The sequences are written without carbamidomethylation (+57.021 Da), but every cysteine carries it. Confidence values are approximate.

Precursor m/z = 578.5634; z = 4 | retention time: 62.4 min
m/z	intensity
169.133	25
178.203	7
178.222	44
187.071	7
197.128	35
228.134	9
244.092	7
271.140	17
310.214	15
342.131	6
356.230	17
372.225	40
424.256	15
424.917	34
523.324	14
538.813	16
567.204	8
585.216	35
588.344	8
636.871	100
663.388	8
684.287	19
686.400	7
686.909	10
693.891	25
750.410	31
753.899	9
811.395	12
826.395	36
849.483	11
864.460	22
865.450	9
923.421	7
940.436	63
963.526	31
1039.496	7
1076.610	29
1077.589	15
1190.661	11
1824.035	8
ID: LK(gg)PDEGGEVPVLNVSYKPQK
Confidence in the match: 99%
Mods: a diglycine remnant of ubiquitin on K2
Calculated monoisotopic mass: 2310.2220 Da
Share of listed intensity explained: 70%
Backbone bonds with an ion: 11 of 19
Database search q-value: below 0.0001
Observed mass: 2310.224 Da
Fragment matches:
169.133	25	internal VP-CO
178.203	7	unassigned
178.222	44	unassigned
187.071	7	internal EG
197.128	35	internal VP
228.134	9	internal LN
244.092	7	internal EGG
271.140	17	unassigned
310.214	15	internal PVL
342.131	6	internal PDE
356.230	17	b2
372.225	40	y3
424.256	15	internal PVLN
424.917	34	y11 3+
523.324	14	internal PVLNV
538.813	16	y9 2+
567.204	8	unassigned
585.216	35	internal PDEGGE
588.344	8	y10 2+
636.871	100	y11 2+
663.388	8	y5
684.287	19	unassigned
686.400	7	y12 2+
686.909	10	unassigned
693.891	25	unassigned
750.410	31	y6
753.899	9	unassigned
811.395	12	b7
826.395	36	unassigned
849.483	11	y7
864.460	22	unassigned
865.450	9	unassigned
923.421	7	unassigned
940.436	63	b8
963.526	31	y8
1039.496	7	b9
1076.610	29	y9
1077.589	15	unassigned
1190.661	11	unassigned
1824.035	8	unassigned

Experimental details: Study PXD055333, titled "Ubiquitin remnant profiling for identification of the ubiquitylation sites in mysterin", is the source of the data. This sample is of Homo sapiens origin. Sample conditions: strain: HEK293T; material: cells; extract: K-ε-GG ubiquitin remnant peptide enrichment. Digested with trypsin. The instrument in this experiment was Orbitrap Fusion Lumos; ions were fragmented by HCD.